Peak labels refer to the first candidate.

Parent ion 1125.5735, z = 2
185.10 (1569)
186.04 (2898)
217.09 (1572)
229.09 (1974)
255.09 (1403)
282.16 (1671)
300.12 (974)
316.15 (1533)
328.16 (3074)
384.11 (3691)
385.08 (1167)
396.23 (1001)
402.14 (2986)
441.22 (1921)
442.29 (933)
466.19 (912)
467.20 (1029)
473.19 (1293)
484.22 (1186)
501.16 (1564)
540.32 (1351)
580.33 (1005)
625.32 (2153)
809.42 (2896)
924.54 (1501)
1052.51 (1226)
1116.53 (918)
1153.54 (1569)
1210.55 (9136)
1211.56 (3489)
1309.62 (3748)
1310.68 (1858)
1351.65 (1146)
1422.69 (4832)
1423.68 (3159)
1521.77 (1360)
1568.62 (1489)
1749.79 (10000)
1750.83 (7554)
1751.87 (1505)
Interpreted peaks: y1 (185.10), b2 (186.04), b3-H2O (255.09), y2 (282.16), b4-H2O (384.11), y3 (396.23), b4 (402.14), y4 (467.20), a5 (473.19), b5-NH3 (484.22), b5 (501.16), b6-H2O (580.33), y6 (625.32), y8 (809.42), y9 or b9-NH3 (924.54), y10 (1052.51), prec-H2O^2 (1116.53), y11 (1153.54), y12 (1210.55), y12 iso1 (1211.56), y13 (1309.62), y13 iso1 (1310.68), y14 (1422.69), y14 iso1 (1423.68), y15 (1521.77), y17 (1749.79), y17 iso1 (1750.83)
Sequence: NASEVPMVLVGTQDAISAANPR[Label:13C(6)15N(4)] (almost certain)
Chemical formula: C88[13C]6H158N24[15N]4O33S
Precursor error: -1.1 ppm
Explained intensity: 80%
Backbone bonds with an ion: 15 of 21
Neutral mass: 2249.132 Da
Order taken from the database: N1-A2, S3-E4, P6-M7, Q13-D14, A15-I16, S17-A18

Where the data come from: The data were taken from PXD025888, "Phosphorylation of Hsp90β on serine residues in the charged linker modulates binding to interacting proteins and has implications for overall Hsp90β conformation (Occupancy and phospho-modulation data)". The sample material stems from Homo sapiens. Human Hsp90β phosphorylation at two linker serines was measured in cultured cell lines by targeted mass spectrometry, and compared across stresses, drugs and cellular compartments. Wild type and a non-phosphorylatable double alanine mutant were also compared for interacting proteins. Which instrument? Orbitrap Fusion. The fragment scans are low resolution (about ±0.5 m/z).